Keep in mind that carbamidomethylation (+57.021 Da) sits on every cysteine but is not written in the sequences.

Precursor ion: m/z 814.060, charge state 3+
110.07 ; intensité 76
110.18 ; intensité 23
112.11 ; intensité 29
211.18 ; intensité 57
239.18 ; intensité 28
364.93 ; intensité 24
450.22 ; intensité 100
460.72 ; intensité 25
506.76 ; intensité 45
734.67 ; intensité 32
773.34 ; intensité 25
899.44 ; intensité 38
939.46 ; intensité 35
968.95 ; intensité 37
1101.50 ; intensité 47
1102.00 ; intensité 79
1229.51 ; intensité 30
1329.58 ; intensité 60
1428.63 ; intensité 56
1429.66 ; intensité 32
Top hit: (+26.02)-VLHEAEGHIVTCETNTGEVYR [0.35] or anything else [0.65]
Fragment annotation: imm(H) 110.07, a2 211.18, b2 239.18, b8^2 450.22, b9^2 506.76, y19^3 734.67, b8 899.44, y8 939.46, y19^2 1101.50, y19^2 isotope 1102.00, y11 1329.58, y12 1428.63

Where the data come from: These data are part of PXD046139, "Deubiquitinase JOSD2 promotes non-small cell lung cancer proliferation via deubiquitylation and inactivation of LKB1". The sample derives from Homo sapiens. Sample details: material: cell lysate affinity pull-down. Peptides were generated by digestion with trypsin. The peptide ions were fragmented by HCD; the mass spectrometer was Q Exactive Plus.